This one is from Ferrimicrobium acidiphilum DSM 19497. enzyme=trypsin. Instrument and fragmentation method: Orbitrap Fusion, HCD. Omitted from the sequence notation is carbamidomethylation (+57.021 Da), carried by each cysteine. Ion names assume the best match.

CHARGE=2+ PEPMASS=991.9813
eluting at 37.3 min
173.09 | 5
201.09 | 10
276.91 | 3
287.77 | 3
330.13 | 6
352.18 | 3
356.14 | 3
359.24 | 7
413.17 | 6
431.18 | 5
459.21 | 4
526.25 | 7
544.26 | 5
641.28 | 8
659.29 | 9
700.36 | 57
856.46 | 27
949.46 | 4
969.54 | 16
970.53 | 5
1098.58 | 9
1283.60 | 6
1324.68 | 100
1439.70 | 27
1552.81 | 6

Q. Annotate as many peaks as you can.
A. y3 +AIR = 359.24 | y6 +PED = 700.36 | y8 +GV = 856.46 | y9 +L = 969.54 | y10 +Q[Deamidated] = 1098.58 | y12 +PE = 1324.68 | y13 +D = 1439.70 | y14 +L = 1552.81 | b2 +AE = 201.09 | b3 +E = 330.13 | b4 +T = 431.18 | b5 +L = 544.26 | b6 +D = 659.29 | b12 = 1283.60 | b4-H2O = 413.17 | b5-H2O = 526.25 | b6-H2O = 641.28 | a2 = 173.09 | PEQ[Deamidated] internal = 356.14 | ETLD internal = 459.21

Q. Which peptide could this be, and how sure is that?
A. AEETLDPEQ[Deamidated]LGVPEDAIR [0.99]

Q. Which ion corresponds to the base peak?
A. The ion y12 gives the peak at m/z 1324.68; it corresponds to the last 12 residues (PEQLGVPEDAIR), charge 1+.